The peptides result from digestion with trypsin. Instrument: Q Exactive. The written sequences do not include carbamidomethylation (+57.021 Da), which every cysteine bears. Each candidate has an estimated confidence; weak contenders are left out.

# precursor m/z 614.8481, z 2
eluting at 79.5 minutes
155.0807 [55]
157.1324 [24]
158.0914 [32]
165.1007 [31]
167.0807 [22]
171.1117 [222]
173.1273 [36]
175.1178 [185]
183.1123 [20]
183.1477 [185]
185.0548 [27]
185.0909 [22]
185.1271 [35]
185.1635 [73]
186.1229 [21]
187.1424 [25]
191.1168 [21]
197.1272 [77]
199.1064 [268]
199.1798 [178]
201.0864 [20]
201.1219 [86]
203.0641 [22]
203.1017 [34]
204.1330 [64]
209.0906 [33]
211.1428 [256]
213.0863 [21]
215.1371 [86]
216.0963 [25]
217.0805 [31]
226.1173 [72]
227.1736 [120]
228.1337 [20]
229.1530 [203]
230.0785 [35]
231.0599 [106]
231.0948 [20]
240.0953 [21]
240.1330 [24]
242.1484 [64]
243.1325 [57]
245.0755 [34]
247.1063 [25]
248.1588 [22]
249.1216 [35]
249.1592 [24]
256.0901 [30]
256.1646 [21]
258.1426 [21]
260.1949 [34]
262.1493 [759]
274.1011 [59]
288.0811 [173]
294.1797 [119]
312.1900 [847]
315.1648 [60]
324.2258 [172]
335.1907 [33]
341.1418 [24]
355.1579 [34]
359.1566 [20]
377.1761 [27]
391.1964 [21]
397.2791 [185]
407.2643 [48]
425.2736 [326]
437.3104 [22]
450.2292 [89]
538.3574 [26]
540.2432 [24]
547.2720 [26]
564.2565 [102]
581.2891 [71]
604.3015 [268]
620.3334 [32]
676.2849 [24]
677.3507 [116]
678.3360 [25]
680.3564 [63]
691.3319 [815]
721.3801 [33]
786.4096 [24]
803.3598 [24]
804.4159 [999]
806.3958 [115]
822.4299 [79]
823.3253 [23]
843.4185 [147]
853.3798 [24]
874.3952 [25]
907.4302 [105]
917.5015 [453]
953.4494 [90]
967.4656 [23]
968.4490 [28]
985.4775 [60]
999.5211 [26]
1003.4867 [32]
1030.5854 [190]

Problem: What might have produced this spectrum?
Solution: TPLIISGAVDSR [confident, 99%]

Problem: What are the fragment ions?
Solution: y1-NH3+ (158.0914); a2+ (171.1117); internal-IS-CO (173.1273); y1+ (175.1178); internal-IS-H2O (183.1123); internal-PL-CO (183.1477); internal-DS-H2O (185.0548); b2+ (199.1064); internal-LI-CO (199.1798); internal-IS (201.1219); internal-DS (203.0641); internal-PL (211.1428); internal-SGA (216.0963); internal-LI (227.1736); internal-GAV (228.1337); internal-ISG-H2O (240.1330); internal-ISG (258.1426); y2+ (262.1493); b3-H2O+ (294.1797); b3+ (312.1900); internal-SGAV (315.1648); internal-PLI (324.2258); y3+ (377.1761); a4+ (397.2791); b4-H2O+ (407.2643); b4+ (425.2736); internal-PLII (437.3104); b5+ (538.3574); y6+ (604.3015); y7+ (691.3319); y8-H2O+ (786.4096); y8+ (804.4159); y9+ (917.5015); y10+ (1030.5854)